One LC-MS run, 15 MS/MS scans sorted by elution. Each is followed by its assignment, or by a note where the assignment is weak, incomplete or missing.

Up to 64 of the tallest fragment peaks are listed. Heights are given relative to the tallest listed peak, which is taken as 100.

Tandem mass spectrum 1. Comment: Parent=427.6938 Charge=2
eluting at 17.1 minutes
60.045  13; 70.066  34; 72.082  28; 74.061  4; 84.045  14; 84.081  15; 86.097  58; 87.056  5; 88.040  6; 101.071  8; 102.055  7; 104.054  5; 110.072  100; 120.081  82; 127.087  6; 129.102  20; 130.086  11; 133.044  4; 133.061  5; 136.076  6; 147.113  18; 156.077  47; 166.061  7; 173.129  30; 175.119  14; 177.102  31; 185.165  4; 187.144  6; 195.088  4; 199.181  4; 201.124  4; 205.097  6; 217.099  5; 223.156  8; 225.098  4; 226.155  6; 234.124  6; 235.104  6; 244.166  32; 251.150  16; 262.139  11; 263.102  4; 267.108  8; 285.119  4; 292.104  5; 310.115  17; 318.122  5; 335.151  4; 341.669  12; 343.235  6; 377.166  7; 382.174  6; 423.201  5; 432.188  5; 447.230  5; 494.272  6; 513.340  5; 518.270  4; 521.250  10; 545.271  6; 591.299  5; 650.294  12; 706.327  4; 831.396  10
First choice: GFESVC(+57.02)R (prob. 55%); alternatively something else (prob. 45%)
Measured neutral mass: 853.373 Da
Fragment annotation:
| m/z | ion |
|---|---|
| 175.12 | y1 |
| 335.15 | y2 |
| 521.25 | y4 |
| 650.29 | y5 |
| 205.10 | b2 |
| 318.12 | y2-17 |
| 177.10 | a2 |
| 60.05 | imm S |
| 72.08 | imm V |
| 84.05 | imm E-18 |
| 102.06 | imm E |
| 120.08 | imm F |
| 133.04 | imm C(cam) |

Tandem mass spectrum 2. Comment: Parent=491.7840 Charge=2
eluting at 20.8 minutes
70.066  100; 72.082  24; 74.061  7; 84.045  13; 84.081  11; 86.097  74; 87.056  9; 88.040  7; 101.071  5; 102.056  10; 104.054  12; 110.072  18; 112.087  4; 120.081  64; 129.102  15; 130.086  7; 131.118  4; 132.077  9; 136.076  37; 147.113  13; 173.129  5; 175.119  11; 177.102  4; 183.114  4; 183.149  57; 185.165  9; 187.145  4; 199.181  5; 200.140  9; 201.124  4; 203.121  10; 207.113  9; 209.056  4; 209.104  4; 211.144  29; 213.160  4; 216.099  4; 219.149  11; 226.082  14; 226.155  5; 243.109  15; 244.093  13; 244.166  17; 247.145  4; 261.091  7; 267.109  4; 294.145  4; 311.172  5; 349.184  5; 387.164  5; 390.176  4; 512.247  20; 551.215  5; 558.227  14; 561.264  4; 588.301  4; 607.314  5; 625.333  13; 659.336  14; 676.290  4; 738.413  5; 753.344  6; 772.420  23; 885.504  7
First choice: PLLAENTPK (prob. 90%)
PTMs: none
Precursor mass error: +4.0 ppm
Cleavages seen: 6 of 8
Measured neutral mass: 981.553 Da
Order not shown by the fragments: E5-T7
Fragment annotation:
| m/z | ion |
|---|---|
| 147.11 | y1 |
| 244.17 | y2 |
| 588.30 | y5 |
| 659.34 | y6 |
| 772.42 | y7 |
| 885.50 | y8 |
| 211.14 | b2 |
| 129.10 | y1-18 |
| 130.09 | y1-17 |
| 226.16 | y2-18 |
| 183.15 | a2 |
| 216.10 | int(NT) |
| 226.08 | int(EN-18) |
| 244.09 | int(EN) |
| 70.07 | imm P |
| 74.06 | imm T |
| 84.05 | imm E-18 |
| 84.08 | imm K-17 |
| 86.10 | imm L/I |
| 87.06 | imm N |
| 102.06 | imm E |

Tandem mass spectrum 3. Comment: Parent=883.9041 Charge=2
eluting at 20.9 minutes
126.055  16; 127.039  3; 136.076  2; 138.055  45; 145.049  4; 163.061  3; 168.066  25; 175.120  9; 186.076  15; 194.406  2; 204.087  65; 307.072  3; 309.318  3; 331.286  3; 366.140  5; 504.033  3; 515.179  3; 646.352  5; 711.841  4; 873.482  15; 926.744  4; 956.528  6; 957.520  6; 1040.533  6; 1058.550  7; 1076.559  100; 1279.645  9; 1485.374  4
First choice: unidentified
Measured neutral mass: 1765.794 Da

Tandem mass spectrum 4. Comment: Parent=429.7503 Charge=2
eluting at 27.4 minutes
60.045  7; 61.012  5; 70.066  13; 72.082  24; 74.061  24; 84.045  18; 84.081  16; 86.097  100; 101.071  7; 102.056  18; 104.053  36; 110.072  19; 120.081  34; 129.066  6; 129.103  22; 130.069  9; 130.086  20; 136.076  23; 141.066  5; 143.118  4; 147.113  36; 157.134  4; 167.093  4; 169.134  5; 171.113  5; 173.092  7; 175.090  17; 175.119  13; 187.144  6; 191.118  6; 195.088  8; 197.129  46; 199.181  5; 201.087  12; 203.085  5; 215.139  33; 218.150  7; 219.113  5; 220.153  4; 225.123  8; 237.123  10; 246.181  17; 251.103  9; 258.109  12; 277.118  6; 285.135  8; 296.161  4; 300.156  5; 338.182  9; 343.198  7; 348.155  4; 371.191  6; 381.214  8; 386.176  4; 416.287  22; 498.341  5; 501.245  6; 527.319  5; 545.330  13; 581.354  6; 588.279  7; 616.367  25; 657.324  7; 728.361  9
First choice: ELAEGLVK (prob. 95%)
PTMs: none
Precursor mass error: +0.2 ppm
Cleavages seen: 5 of 7
Measured neutral mass: 857.486 Da
Order not shown by the fragments: E1-L2, G5-L6
Fragment annotation:
| m/z | ion |
|---|---|
| 147.11 | y1 |
| 246.18 | y2 |
| 416.29 | y4 |
| 545.33 | y5 |
| 616.37 | y6 |
| 129.10 | y1-18 |
| 130.09 | y1-17 |
| 527.32 | y5-18 |
| 225.12 | b2-18 |
| 296.16 | b3-18 |
| 102.06 | a1 |
| 215.14 | a2 |
| 258.11 | int(AEG) |
| 300.16 | int(EGL) |
| 371.19 | int(LAEG) |
| 72.08 | imm V |
| 84.05 | imm E-18 |
| 84.08 | imm K-17 |
| 86.10 | imm L/I |

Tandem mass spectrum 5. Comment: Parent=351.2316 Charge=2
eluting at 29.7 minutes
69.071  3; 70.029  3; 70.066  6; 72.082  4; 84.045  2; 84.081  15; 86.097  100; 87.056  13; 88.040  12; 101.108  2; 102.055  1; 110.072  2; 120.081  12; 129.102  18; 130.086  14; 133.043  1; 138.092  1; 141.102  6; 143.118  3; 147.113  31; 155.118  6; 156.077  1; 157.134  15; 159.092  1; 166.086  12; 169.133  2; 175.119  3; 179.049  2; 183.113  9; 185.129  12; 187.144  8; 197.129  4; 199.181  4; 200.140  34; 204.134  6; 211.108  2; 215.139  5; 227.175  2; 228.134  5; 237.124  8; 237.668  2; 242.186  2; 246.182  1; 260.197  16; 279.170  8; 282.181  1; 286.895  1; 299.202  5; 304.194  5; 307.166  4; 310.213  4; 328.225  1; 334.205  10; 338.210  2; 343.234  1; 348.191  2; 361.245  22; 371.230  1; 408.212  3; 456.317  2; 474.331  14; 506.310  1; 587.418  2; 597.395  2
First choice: no confident match
Measured neutral mass: 700.449 Da

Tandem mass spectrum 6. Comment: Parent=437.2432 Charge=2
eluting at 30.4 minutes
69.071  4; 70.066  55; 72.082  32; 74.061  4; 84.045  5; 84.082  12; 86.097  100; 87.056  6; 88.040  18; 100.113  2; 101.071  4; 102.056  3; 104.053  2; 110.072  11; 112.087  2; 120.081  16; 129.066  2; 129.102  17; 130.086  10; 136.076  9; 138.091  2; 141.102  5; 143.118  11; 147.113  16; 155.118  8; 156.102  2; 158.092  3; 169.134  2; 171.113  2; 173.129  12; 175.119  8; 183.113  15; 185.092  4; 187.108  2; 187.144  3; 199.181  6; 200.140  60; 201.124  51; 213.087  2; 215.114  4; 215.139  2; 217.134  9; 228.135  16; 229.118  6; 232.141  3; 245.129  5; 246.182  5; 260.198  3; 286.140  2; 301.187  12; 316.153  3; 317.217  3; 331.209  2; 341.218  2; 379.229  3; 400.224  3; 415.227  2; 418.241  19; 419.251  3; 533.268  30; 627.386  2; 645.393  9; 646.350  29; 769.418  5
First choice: NLIDSVGR (prob. 90%)
PTMs: none
Precursor mass error: +0.3 ppm
Cleavages seen: 6 of 7
Measured neutral mass: 872.472 Da
Order not shown by the fragments: N1-L2
Fragment annotation:
| m/z | ion |
|---|---|
| 175.12 | y1 |
| 232.14 | y2 |
| 331.21 | y3 |
| 418.24 | y4 |
| 533.27 | y5 |
| 646.35 | y6 |
| 228.14 | b2 |
| 341.22 | b3 |
| 158.09 | y1-17 |
| 215.11 | y2-17 |
| 87.06 | a1 |
| 200.14 | a2 |
| 187.11 | int(SV) |
| 201.12 | int(ID-28) |
| 229.12 | int(ID) |
| 316.15 | int(IDS) |
| 72.08 | imm V |
| 86.10 | imm L/I |
| 88.04 | imm D |
| 112.09 | imm R-17 |

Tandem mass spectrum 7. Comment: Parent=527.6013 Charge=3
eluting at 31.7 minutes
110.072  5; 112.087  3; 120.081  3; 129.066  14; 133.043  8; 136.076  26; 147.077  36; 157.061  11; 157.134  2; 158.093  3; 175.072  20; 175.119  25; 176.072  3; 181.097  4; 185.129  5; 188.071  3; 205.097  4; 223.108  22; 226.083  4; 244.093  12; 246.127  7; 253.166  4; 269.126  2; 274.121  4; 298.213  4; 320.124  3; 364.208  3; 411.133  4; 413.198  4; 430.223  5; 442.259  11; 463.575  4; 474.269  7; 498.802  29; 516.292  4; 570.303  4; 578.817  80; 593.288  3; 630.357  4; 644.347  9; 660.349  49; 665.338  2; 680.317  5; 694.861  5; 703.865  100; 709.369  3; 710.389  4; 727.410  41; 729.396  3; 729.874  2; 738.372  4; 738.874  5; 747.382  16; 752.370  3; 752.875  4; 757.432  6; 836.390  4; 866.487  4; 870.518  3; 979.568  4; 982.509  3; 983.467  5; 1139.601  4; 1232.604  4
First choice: no reliable match
Measured neutral mass: 1579.782 Da

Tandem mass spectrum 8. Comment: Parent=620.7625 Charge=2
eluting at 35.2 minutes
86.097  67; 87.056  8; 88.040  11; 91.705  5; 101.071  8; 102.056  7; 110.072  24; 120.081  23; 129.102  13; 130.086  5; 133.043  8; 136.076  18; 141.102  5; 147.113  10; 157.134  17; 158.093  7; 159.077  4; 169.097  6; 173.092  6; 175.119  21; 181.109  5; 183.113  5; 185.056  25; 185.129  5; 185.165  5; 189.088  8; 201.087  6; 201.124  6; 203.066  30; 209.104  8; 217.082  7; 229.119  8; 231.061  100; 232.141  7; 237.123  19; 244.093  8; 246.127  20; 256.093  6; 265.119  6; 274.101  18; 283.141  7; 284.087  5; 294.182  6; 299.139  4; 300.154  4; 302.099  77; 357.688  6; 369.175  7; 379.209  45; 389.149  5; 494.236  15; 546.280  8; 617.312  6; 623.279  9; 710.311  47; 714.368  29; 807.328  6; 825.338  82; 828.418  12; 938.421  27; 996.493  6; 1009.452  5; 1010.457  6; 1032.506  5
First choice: not identified
Measured neutral mass: 1239.510 Da

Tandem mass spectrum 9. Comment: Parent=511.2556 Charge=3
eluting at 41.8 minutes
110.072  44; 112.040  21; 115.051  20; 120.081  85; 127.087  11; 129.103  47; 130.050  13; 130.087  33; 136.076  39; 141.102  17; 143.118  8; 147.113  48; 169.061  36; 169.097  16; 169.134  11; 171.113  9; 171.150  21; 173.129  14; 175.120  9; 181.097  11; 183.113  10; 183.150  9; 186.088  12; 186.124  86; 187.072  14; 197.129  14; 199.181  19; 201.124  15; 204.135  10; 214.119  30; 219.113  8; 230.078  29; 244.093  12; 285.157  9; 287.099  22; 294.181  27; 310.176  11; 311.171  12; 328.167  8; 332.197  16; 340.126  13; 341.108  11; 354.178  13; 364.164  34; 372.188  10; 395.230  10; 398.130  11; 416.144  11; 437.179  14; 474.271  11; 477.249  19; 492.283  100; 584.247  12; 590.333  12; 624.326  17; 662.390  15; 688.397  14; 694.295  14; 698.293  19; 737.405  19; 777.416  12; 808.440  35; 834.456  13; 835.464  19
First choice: HSDPFNPLGPWHK (prob. 85%); alternatively something else (prob. 15%)
PTMs: none
Precursor mass error: +5.3 ppm
Cleavages seen: 7 of 12
Measured neutral mass: 1530.745 Da
Order not shown by the fragments: H1-D3, G9-H12
Fragment annotation:
| m/z | ion |
|---|---|
| 147.11 | y1 |
| 624.33 | y5 |
| 737.41 | y6 |
| 834.46 | y7 |
| 340.13 | b3 |
| 437.18 | b4 |
| 584.25 | b5 |
| 698.29 | b6 |
| 129.10 | y1-18 |
| 130.09 | y1-17 |
| 110.07 | imm H |
| 120.08 | imm F |

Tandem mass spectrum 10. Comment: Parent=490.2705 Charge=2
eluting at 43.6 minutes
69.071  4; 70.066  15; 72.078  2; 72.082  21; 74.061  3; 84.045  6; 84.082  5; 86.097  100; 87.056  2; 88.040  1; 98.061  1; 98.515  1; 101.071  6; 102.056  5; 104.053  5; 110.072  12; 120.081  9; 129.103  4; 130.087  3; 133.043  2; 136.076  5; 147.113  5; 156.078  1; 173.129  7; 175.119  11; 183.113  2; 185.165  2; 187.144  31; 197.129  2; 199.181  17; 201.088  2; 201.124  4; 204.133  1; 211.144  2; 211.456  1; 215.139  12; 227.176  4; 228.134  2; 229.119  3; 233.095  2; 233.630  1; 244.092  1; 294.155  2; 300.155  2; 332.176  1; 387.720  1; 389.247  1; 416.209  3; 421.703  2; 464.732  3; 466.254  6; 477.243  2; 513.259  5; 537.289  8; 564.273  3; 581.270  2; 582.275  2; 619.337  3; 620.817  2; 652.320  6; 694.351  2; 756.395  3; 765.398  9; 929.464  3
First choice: unknown
Measured neutral mass: 978.526 Da

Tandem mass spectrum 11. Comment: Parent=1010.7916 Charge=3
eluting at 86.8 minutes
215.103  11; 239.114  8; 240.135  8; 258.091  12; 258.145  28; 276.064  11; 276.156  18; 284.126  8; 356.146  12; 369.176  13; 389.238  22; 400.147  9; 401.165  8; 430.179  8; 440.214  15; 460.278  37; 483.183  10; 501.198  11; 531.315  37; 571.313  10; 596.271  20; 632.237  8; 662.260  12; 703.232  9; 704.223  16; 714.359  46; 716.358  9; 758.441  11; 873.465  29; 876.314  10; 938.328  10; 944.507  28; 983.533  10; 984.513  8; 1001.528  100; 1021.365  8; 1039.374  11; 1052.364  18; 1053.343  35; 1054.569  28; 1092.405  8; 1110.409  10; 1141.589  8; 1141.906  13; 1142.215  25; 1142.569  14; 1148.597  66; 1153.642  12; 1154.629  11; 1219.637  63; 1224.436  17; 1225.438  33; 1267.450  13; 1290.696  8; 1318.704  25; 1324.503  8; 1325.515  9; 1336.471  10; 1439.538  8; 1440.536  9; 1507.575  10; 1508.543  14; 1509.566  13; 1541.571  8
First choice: none found
Measured neutral mass: 3029.353 Da

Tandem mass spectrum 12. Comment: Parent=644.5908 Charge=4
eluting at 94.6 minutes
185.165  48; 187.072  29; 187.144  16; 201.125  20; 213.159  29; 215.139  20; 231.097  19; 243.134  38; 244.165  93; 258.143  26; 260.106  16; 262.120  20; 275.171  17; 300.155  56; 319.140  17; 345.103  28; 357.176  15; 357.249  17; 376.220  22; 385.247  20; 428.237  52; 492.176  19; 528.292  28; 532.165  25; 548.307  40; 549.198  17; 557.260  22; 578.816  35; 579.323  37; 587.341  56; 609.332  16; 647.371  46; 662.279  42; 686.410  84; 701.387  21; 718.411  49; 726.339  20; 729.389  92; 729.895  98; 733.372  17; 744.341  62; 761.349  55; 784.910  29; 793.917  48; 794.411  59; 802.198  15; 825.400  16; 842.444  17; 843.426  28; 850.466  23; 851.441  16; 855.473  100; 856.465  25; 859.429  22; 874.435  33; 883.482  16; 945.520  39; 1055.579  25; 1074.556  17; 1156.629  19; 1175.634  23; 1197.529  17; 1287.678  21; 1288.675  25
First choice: no reliable match
Measured neutral mass: 2574.334 Da

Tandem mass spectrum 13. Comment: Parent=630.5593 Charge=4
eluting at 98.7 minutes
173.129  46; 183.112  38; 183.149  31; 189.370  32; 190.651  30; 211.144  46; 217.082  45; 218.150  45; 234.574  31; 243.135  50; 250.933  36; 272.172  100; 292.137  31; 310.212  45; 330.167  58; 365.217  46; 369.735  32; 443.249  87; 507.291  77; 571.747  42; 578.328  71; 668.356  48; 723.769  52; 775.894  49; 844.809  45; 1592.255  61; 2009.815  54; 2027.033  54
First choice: none found
Measured neutral mass: 2518.208 Da

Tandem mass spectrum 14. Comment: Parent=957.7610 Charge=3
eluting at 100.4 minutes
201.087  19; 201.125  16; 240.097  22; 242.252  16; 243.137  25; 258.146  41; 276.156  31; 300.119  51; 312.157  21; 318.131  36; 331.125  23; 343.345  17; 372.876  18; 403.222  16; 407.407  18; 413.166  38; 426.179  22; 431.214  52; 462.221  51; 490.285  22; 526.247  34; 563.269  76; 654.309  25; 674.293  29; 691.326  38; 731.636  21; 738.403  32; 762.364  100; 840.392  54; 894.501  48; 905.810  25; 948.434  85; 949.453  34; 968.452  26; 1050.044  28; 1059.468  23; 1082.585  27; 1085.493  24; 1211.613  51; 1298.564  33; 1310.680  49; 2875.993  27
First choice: not identified
Measured neutral mass: 2870.261 Da

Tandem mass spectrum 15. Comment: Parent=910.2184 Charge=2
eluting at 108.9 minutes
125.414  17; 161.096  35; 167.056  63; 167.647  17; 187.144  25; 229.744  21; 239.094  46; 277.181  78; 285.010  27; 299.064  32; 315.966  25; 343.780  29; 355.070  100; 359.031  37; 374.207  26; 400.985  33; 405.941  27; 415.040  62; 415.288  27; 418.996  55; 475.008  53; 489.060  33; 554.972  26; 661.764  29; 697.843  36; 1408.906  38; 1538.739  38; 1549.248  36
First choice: unassigned
Measured neutral mass: 1818.422 Da

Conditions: The protease here was trypsin. The data were collected using HCD fragmentation.